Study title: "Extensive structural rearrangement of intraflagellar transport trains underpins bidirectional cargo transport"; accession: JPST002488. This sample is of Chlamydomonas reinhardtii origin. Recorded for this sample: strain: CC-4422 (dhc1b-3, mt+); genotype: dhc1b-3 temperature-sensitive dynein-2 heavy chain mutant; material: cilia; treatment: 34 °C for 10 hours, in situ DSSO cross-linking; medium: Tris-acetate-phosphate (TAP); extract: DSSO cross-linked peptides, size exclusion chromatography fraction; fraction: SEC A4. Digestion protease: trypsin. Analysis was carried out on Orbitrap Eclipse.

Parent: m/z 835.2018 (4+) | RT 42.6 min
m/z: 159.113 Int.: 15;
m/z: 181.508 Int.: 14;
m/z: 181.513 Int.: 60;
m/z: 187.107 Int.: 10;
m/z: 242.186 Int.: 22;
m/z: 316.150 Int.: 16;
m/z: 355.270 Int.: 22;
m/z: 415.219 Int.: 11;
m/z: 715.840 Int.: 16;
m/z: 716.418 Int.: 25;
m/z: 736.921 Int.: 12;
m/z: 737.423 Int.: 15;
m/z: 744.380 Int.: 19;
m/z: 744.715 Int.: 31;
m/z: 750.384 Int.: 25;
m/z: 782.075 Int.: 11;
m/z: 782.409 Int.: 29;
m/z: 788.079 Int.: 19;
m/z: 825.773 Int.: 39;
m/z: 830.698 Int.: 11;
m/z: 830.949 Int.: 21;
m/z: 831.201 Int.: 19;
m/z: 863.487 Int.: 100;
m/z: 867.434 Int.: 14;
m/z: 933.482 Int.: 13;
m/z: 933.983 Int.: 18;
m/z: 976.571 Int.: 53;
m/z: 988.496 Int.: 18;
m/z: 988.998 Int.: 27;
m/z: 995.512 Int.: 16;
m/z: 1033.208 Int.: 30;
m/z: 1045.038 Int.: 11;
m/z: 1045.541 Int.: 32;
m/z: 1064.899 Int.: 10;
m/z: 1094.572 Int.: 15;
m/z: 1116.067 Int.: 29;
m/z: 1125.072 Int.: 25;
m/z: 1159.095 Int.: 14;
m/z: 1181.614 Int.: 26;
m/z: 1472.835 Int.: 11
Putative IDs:
* LKIPSHMGYGDSGSPPKIPGGATLIFDVELIK (prob. 90%)
Mods: none
Explained intensity: 56%
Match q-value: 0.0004
From protein: peptidylprolyl isomerase (CHLRE_11g479050v5, A8J746)
Position in protein: 108-139
Protein's organism: Chlamydomonas reinhardtii
Order taken from the database: L1-K2, P4-S14, P15-I18, P19-T23, D27-K32
Assigned peaks: y7 (863.49), y8 (976.57), b25^3+ (825.77), b23-H2O^2+ (1116.07), b24^2+ (1181.61), y6 (716.42), b23^3+ (750.38), b23^2+ (1125.07), b2 (242.19), b3 (355.27), precursor-NH3^4+ (830.95), precursor-NH3^4+ iso1 (831.20), b24^3+ (788.08), b18^2+ iso1 (933.98), b14^2+ (715.84), y14^2+ iso1 (737.42), b18^2+ (933.48), y14^2+ (736.92), precursor-H2O^4+ (830.70), y14 (1472.84)